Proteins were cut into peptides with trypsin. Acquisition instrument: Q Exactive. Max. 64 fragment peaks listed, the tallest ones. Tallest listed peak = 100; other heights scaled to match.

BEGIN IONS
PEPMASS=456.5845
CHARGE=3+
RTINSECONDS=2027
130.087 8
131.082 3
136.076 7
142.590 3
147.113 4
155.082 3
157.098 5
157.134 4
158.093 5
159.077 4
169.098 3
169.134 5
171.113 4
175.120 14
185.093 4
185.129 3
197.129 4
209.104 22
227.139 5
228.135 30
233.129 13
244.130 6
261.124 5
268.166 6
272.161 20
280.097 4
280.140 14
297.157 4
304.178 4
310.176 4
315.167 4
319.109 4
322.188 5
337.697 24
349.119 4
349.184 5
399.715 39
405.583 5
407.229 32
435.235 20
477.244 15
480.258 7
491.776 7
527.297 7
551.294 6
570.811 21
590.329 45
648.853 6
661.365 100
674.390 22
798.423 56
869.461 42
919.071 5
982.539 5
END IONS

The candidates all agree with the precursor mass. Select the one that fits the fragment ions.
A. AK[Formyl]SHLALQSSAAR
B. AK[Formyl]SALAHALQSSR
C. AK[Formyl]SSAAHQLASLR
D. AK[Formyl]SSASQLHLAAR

Option B, AK[Formyl]SALAHALQSSR.

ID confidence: fairly high, 90%
Fragment assignments: y1 +R 175.120, y3 +SS 349.184, y4 +Q 477.244, y5 +L 590.329, y6 +A 661.365, y7 +H 798.423, y7^2 399.715, y8 +A 869.461, y8^2 435.235, y9 +L 982.539, y9^2 491.776, y10^2 +A 527.297, y11^2 +S 570.811, y12^2 +K[Formyl] 648.853, b2 +AK[Formyl] 228.135, b3 +S 315.167, y1-NH3 158.093, b3-H2O 297.157, b4-NH3^2 185.093, int SA-CO 131.082, int AL-CO 157.134, int SA 159.077, int AL 185.129, int AH 209.104, int K[Formyl]S 244.130, int SAL 272.161, int AHA 280.140, int LAH 322.188